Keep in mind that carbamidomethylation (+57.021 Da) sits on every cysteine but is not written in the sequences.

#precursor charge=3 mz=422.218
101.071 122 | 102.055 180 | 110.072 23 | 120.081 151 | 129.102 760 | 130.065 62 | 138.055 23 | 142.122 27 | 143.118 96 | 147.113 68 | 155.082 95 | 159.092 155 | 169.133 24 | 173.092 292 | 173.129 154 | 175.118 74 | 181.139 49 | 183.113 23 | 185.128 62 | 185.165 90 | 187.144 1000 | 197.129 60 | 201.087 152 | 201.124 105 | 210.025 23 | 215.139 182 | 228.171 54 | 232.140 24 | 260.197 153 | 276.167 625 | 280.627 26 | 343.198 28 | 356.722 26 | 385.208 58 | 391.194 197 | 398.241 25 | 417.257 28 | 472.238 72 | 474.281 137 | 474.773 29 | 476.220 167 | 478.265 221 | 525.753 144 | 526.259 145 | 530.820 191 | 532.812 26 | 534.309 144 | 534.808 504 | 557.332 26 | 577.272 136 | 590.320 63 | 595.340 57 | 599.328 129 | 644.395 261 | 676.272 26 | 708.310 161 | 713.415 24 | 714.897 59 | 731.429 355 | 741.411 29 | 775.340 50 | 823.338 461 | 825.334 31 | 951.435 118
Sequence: TLVKDMWDTR
Conf.: confident
Lower-ranked matches: none
PTMs: none
Elemental formula: C55H89N15O17S
Monoisotopic mass: 1263.6282 Da
Share of listed intensity explained: 41%
Bond coverage: 8 of 9
From protein: DNA replication complex GINS protein PSF2 (GINS2, Q9Y248)
Residues: 115-124
Protein's organism: Homo sapiens
Labelled peaks:
| m/z | ion |
|---|---|
| 187.144 | a2 |
| 276.167 | y2 |
| 823.338 | y6 |
| 391.194 | y3 |
| 215.139 | b2 |
| 476.220 | y7++ |
| 708.310 | y5 |
| 159.092 | immonium W |
| 526.259 | y8++ M+1 |
| 525.753 | y8++ |
| 577.272 | y4 |
| 951.435 | y7 |
| 175.118 | y1 |
| 197.129 | b2-H2O |
| 343.198 | int. VKD |
| 557.332 | b5 |
| 280.627 | y4-NH3++ |

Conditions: The sample material stems from Homo sapiens. Enzyme: trypsin. Dissociation method: HCD.